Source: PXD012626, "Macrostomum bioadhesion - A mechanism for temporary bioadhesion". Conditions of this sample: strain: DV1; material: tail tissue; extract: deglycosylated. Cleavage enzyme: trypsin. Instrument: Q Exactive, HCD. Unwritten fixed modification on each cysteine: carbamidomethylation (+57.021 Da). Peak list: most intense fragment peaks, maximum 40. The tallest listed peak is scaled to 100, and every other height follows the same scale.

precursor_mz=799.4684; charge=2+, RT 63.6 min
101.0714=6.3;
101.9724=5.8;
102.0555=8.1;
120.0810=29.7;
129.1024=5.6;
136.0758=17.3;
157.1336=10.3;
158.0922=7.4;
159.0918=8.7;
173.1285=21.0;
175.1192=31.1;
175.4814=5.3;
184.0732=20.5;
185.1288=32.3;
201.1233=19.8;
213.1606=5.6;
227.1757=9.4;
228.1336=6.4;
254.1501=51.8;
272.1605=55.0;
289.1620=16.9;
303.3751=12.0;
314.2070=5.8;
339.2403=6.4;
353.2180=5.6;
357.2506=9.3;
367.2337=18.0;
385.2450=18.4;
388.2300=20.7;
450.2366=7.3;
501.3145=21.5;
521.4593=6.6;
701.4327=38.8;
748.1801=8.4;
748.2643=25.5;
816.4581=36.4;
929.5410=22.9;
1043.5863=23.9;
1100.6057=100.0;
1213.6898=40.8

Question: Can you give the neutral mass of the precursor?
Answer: The expression (m/z − 1.00728) × 2 evaluates to 1596.922 Da.

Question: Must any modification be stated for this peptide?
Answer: No, there is none to report.

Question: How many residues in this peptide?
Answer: 15 residues in total.

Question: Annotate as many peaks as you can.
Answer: [(175.1192, "y1 +R"), (289.1620, "y2 +N"), (388.2300, "y3 +V"), (501.3145, "y4 +I"), (701.4327, "y6 +SL"), (816.4581, "y7 +D"), (929.5410, "y8 +L"), (1043.5863, "y9 +N"), (1100.6057, "y10 +G"), (1213.6898, "y11 +L"), (185.1288, "b2 +LA"), (272.1605, "b3 +S"), (385.2450, "b4 +L"), (158.0922, "y1-NH3"), (254.1501, "b3-H2O"), (367.2337, "b4-H2O"), (157.1336, "a2"), (357.2506, "a4"), (173.1285, "int SL-CO"), (201.1233, "int SL"), (213.1606, "int IV"), (227.1757, "int LL"), (228.1336, "int NL"), (314.2070, "int SLL")]

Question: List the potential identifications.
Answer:
#1 LASLLGNLDSLIVNR (prob. 99%)

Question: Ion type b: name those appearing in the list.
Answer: b2, b3 and b4.

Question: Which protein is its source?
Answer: Beta-galactosidase (A0A1I8HPV3), residues 388 to 402; number of other genes with the same peptide: 3.

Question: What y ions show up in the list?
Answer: y1, y2, y3, y4, y6, y7, y8, y9, y10 and y11.

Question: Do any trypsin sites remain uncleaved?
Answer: No missed sites.